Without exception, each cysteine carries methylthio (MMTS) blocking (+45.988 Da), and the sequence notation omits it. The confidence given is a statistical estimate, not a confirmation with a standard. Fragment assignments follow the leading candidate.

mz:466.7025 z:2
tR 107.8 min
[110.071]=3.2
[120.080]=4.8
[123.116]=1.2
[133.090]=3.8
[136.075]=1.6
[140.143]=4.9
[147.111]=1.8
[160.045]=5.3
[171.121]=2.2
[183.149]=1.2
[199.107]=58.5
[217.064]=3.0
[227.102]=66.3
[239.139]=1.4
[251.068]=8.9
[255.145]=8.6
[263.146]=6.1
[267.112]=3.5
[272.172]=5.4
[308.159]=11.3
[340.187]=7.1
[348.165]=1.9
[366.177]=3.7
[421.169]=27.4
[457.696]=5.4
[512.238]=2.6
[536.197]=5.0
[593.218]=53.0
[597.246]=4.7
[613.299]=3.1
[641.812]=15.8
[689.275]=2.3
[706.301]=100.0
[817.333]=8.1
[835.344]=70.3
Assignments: a2+ 199.11 | b2+ 227.10 | y2-NH3+ 255.15 | y2+ 272.17 | b3+ 340.19 | y3+ 421.17 | precursor-H2O++ 457.70 | b5+ 512.24 | y4+ 536.20 | y5+ 593.22 | y6-NH3+ 689.28 | y6+ 706.30 | y7-H2O+ 817.33 | y7+ 835.34
Call: PELGDCPR
Match confidence: secure, 99%
Modified residues: only the fixed ones
Cleavages seen: 6 of 7
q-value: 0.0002
Protein: PHA domain (php-1, G3C8V5)
Position in protein: 159-166
Species: Heligmosomoides polygyrus
Order not fixed by the main ion series: P7-R8

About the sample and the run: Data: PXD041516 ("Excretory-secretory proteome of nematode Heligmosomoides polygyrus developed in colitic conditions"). The sample was taken from Heligmosomoides polygyrus bakeri. The sample: material: excretory-secretory products; time: L4 stage (6 days post infection). Protein cleavage by trypsin. The experiment used LTQ Orbitrap Elite as its mass spectrometer.